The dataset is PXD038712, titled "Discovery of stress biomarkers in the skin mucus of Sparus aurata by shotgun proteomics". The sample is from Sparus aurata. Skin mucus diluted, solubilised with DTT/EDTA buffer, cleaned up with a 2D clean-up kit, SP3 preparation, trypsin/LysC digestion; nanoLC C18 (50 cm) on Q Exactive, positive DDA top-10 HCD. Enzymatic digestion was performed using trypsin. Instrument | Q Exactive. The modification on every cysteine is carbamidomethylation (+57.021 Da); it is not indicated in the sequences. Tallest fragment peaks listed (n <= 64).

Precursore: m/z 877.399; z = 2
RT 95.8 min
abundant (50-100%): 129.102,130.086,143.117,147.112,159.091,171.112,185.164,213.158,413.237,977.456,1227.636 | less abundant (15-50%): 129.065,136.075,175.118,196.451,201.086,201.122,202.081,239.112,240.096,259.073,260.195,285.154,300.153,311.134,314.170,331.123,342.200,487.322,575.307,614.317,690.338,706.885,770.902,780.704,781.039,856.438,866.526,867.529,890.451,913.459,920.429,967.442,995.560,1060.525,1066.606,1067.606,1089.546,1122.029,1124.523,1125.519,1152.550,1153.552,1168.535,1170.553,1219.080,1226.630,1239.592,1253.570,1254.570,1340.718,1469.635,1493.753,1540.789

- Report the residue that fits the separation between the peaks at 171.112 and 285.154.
  Spacing 114.042 -> asparagine (N), residue mass 114.043.

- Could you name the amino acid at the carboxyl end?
  Lysine (K).

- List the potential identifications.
  #1 AVNSEEFGPTM(+15.99)ADLEK: almost certain, 98%

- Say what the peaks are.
  129.102 (y1-H2O) | 130.086 (y1-NH3) | 143.117 (a2) | 147.112 (y1) | 171.112 (b2) | 285.154 (b3) | 300.153 (int. ADL) | 331.123 (int. NSE) | 856.438 (y8-CH4SO) | 913.459 (y9-CH4SO) | 920.429 (y8) | 977.456 (y9) | 1060.525 (y10-CH4SO) | 1124.523 (y10) | 1125.519 (y10 iso1) | 1253.570 (y11) | 1254.570 (y11 iso1) | 1469.635 (y13)

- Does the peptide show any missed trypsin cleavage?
  Missed cleavages: none.

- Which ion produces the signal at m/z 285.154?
  Ion b3 is the peak at m/z 285.154: the first 3 residues (AVN), charge 1+.

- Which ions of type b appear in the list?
  b2 and b3.

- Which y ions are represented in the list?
  y1, y8, y9, y10, y11 and y13.